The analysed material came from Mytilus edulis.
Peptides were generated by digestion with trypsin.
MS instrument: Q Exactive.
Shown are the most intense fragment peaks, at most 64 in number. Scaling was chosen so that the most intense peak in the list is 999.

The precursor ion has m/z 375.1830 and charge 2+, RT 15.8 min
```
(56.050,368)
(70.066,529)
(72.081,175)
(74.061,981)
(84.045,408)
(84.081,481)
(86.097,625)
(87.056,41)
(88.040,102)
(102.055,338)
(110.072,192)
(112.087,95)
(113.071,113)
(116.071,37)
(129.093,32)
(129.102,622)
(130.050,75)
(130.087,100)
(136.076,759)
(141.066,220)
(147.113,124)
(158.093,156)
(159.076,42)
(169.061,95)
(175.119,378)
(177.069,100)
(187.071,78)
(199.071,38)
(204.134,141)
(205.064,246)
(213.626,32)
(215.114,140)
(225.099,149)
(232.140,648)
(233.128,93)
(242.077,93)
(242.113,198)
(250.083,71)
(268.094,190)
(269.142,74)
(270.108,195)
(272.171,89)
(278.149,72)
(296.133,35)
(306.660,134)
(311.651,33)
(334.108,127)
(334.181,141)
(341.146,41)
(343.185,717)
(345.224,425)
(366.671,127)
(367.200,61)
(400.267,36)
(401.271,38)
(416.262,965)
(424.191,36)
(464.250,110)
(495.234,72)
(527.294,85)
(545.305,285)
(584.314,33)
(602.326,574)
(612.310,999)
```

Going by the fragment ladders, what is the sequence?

Charge 2+ and m/z 375.1830 put the neutral mass of the precursor at 748.351 Da.

From a start of water plus a proton (19.018), the y ions read from the C-terminal end:
y1 175.119: +156.101 = R
y2 232.140: +57.021 = G
y3 345.224: +113.084 = L/I
y4 416.262: +71.038 = A
y5 545.305: +129.043 = a gap consistent with E
y6 602.326: +57.021 = G
Remainder from the last y ion to MH+: 147.03 = M(+15.99)

With a proton (1.007) as the starting point, the b ladder from the N-terminus reads:
b2 205.064: +204.057 = a gap that may be G + M(+15.99) (this step gives no order)
b3 334.108: +129.044 = a gap consistent with E

From these steps alone: M[+15.9949]G(129.044 Da)ALGR. Leu and Ile weigh the same, so both are written L.

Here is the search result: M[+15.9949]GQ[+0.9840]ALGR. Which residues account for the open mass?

- Q[+0.9840]: calculated 129.043, observed 129.044
Whole peptide: calculated 748.354 Da, measured 748.351.

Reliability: 0.99
Matched peaks: 86.097 [immonium L/I], 112.087 [immonium R-NH3], 141.066 [b2-CH4SO], 158.093 [y1-NH3], 175.119 [y1], 177.069 [a2], 205.064 [b2], 215.114 [y2-NH3], 232.140 [y2], 270.108 [b3-CH4SO], 334.108 [b3], 341.146 [b4-CH4SO], 343.185 [prec-CH4SO 2+], 345.224 [y3], 366.671 [prec-NH3 2+], 416.262 [y4], 545.305 [y5], 602.326 [y6]